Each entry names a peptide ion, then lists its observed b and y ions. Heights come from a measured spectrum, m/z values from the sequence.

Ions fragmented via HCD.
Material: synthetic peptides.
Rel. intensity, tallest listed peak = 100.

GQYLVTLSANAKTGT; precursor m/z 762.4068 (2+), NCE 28
```text
120.066,4 = y1;
177.087,2 = y2;
186.087,67 = b2;
278.135,4 = y3;
349.151,100 = b3;
406.230,26 = y4;
462.235,42 = b4;
477.267,18 = y5;
561.303,23 = b5;
591.310,15 = y6;
662.351,33 = b6;
669.867,1 = y13++;
674.367,2 = b13++;
702.878,1 = b14++;
749.379,60 = y8;
775.435,7 = b7;
862.463,32 = y9;
933.504,2 = b9;
963.511,84 = y10;
1062.579,46 = y11;
1118.584,3 = b11;
1175.663,16 = y12;
1338.726,10 = y13
```

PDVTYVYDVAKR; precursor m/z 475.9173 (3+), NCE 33
```text
175.119,38 = y1;
213.087,48 = b2;
237.163,10 = y4++;
294.677,7 = y5++;
303.214,9 = y2;
312.155,33 = b3;
374.251,47 = y3;
376.208,19 = y6++;
413.203,21 = b4;
425.743,9 = y7++;
473.319,61 = y4;
507.274,7 = y8++;
557.798,10 = y9++;
576.266,32 = b5;
588.346,88 = y5;
607.332,4 = y10++;
664.846,4 = y11++;
675.335,16 = b6;
751.410,100 = y6;
850.478,34 = y7;
953.425,2 = b8;
1013.541,16 = y8;
1114.589,8 = y9
```

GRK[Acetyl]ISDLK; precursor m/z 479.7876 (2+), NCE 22
```text
147.113,11 = y1;
260.197,76 = y2;
350.193,1 = b6++;
406.735,1 = b7++;
462.256,3 = y4;
497.319,1 = b4;
699.378,100 = b6;
812.462,17 = b7
```

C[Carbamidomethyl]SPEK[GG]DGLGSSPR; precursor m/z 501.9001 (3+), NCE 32
```text
175.119,5 = y1;
248.070,24 = b2;
272.172,7 = y2;
359.204,8 = y3;
446.236,16 = y4;
474.165,3 = b4;
503.257,100 = y5;
515.767,4 = y9++;
616.341,12 = y6;
628.815,47 = y11++;
672.331,4 = y12++;
673.363,22 = y7;
788.390,16 = y8;
888.352,3 = b7;
1030.528,8 = y9;
1159.570,4 = y10
```

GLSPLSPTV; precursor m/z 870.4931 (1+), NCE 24
```text
219.134,2 = y2;
316.187,47 = y3;
355.198,3 = b4;
403.219,30 = y4;
468.282,8 = b5;
555.314,100 = b6;
613.356,99 = y6;
652.366,6 = b7;
700.388,30 = y7;
753.414,12 = b8
```

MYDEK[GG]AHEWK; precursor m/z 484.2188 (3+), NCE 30
```text
147.113,23 = y1;
295.111,8 = b2;
300.150,2 = y4++;
333.192,43 = y2;
335.669,1 = y5++;
410.138,2 = b3;
456.738,16 = y6++;
462.235,16 = y3;
521.259,20 = y7++;
578.773,91 = y8++;
599.294,27 = y4;
660.304,100 = y9++;
670.331,35 = y5;
912.469,14 = y6;
1041.511,8 = y7;
1156.538,6 = y8
```

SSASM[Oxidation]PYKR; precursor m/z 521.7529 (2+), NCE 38
```text
175.071,14 = b2;
175.119,75 = y1;
282.169,6 = y4++;
303.214,5 = y2;
333.140,7 = b4;
434.721,11 = y7++;
466.277,5 = y3;
478.237,7 = y8++;
563.330,100 = y4;
710.365,10 = y5;
797.397,22 = y6;
868.435,12 = y7
```

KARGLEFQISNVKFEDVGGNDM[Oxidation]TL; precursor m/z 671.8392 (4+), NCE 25
```text
132.102,10 = y1;
233.150,15 = y2;
465.761,10 = b8++;
522.303,8 = b9++;
583.321,2 = b15+++;
621.664,5 = b16+++;
654.686,8 = b17+++;
672.375,100 = b12++;
730.715,2 = b20+++;
736.423,5 = b13++;
769.057,25 = b21+++;
818.069,8 = b22+++;
851.752,5 = b23+++;
931.992,2 = b16++;
981.526,5 = b17++
```

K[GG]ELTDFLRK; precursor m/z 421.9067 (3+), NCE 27
```text
147.113,5 = y1;
208.653,3 = y3++;
282.187,100 = y4++;
293.663,1 = b4++;
303.214,12 = y2;
339.700,12 = y5++;
372.188,14 = b2;
390.224,23 = y6++;
416.298,38 = y3;
446.766,38 = y7++;
485.272,19 = b3;
511.287,43 = y8++;
559.304,2 = b8++;
563.366,41 = y4;
586.320,3 = b4;
678.393,48 = y5;
701.346,10 = b5;
779.441,36 = y6;
848.415,1 = b6;
892.525,19 = y7;
1021.568,11 = y8
```